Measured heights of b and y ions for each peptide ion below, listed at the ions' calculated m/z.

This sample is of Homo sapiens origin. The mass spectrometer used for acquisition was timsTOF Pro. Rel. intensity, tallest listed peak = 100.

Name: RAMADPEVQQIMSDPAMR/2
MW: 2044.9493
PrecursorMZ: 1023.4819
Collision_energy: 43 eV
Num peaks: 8
430.223 21 b4
474.249 100 y4
545.250 55 b5
589.276 45 y5
771.345 14 b7
870.414 14 b8
1501.714 36 y13
1572.714 35 b14

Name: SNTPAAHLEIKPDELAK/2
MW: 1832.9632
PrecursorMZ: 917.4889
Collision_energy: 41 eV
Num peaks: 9
331.234 14 y3
460.277 16 y4
672.356 45 y6
792.400 67 b8
800.451 13 y7
913.535 33 y8
1034.526 45 b10
1042.578 100 y9
1162.621 13 b11

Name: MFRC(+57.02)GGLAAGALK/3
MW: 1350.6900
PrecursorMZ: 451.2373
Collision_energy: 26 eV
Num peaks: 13
355.149 37 b6²⁺
379.232 54 y9²⁺
411.691 100 b7²⁺
447.210 51 b8²⁺
482.728 12 b9²⁺
511.239 72 b10²⁺
530.330 80 y6
546.758 93 b11²⁺
595.248 33 b4
603.300 75 b12²⁺
709.291 74 b6
1021.471 40 b10
1092.508 14 b11

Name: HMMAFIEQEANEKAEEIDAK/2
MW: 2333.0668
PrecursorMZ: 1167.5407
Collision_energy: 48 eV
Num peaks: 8
400.147 55 b3
446.261 66 y4
575.304 79 y5
618.253 39 b5
731.337 30 b6
860.379 17 b7
988.438 66 b8
1474.702 100 y13

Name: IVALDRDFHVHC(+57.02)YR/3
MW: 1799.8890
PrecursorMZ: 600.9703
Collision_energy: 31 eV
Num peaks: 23
284.197 36 b3
318.140 80 y4²⁺
367.674 41 y5²⁺
436.203 52 y6²⁺
498.213 62 y3
509.737 56 y7²⁺
534.285 67 b9²⁺
567.251 8 y8²⁺
583.819 49 b10²⁺
635.272 100 y4
645.301 58 y9²⁺
668.409 31 b6
702.815 22 y10²⁺
734.340 27 y5
759.357 72 y11²⁺
783.436 24 b7
794.875 72 y12²⁺
844.410 57 y13²⁺
871.399 28 y6
930.504 35 b8
1018.468 7 y7
1067.563 27 b9
1166.632 14 b10

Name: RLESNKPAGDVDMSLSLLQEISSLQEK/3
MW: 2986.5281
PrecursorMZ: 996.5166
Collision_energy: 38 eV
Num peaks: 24
404.214 80 y3
517.298 59 y4
534.775 100 b10²⁺
600.310 85 b5
604.330 59 y5
641.823 67 b12²⁺
691.362 20 y6
707.343 25 b13²⁺
728.405 46 b6
850.917 18 b16²⁺
907.459 85 b17²⁺
933.489 39 y8
960.503 74 y17²⁺
964.001 52 b18²⁺
1028.031 57 b19²⁺
1061.547 20 y9
1092.552 64 b20²⁺
1149.094 16 b21²⁺
1174.631 80 y10
1192.610 100 b22²⁺
1292.668 18 b24²⁺
1295.157 67 y24²⁺
1356.697 33 b25²⁺
1359.679 33 y25²⁺

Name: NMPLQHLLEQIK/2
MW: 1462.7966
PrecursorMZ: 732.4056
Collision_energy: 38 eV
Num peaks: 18
260.197 34 y2
343.143 41 b3
388.255 25 y3
456.228 46 b4
517.298 59 y4
584.286 49 b5
630.382 73 y5
721.345 32 b6
743.466 62 y6
834.429 11 b7
880.525 100 y7
947.513 51 b8
1008.584 45 y8
1076.556 26 b9
1121.668 41 y9
1204.614 29 b10
1218.720 40 y10
1317.698 29 b11

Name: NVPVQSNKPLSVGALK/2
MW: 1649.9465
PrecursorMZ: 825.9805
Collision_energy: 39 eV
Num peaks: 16
214.119 100 b2
311.171 73 b3
388.255 26 y4
410.240 33 b4
487.324 75 y5
538.298 44 b5
574.356 67 y6
625.330 29 b6
739.373 22 b7
784.493 54 y8
912.588 44 y9
1026.631 10 y10
1113.663 45 y11
1241.721 12 y12
1340.790 51 y13
1437.842 37 y14

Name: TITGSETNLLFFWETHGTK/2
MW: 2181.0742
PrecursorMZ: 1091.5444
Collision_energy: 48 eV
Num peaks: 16
248.160 43 y2
305.182 52 y3
373.208 62 b4
442.241 23 y4
460.240 24 b5
543.289 69 y5
589.283 53 b6
672.331 100 y6
690.330 55 b7
804.373 46 b8
858.410 11 y7
917.457 32 b9
1005.479 86 y8
1030.542 46 b10
1152.547 10 y9
1265.631 11 y10

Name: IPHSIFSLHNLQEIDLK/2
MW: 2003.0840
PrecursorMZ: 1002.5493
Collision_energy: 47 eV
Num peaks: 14
260.197 88 y2
348.203 43 b3
375.224 39 y3
435.235 84 b4
488.308 73 y4
548.319 64 b5
617.350 100 y5
695.388 80 b6
858.493 80 y7
895.504 20 b8
1032.562 18 b9
1146.605 45 b10
1259.690 41 b11
1456.779 18 y12

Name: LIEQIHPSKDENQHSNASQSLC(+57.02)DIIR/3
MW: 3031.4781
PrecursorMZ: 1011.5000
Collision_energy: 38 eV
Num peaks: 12
401.287 53 y3
597.361 70 b5
734.420 86 b6
831.472 39 b7
835.418 67 b14²⁺
1014.990 75 b18²⁺
1079.020 55 b19²⁺
1150.040 100 y20²⁺
1161.626 17 b10
1162.589 67 y10
1218.570 52 y21²⁺
1316.606 67 b23²⁺

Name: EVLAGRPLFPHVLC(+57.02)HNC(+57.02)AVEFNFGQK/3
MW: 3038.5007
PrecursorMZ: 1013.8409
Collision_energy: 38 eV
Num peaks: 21
479.261 46 y4
593.304 60 y5
626.362 27 b6
658.877 56 b12²⁺
740.373 34 y6
795.435 44 b14²⁺
805.846 61 y13²⁺
869.415 45 y7
911.922 50 y15²⁺
920.986 43 b16²⁺
983.567 12 b9
1001.001 60 b17²⁺
1036.520 62 b18²⁺
1039.521 27 y9
1086.054 25 b19²⁺
1102.512 100 y18²⁺
1199.551 29 y10
1207.580 29 y20²⁺
1217.679 71 b11
1354.665 38 b23²⁺
1447.205 12 b25²⁺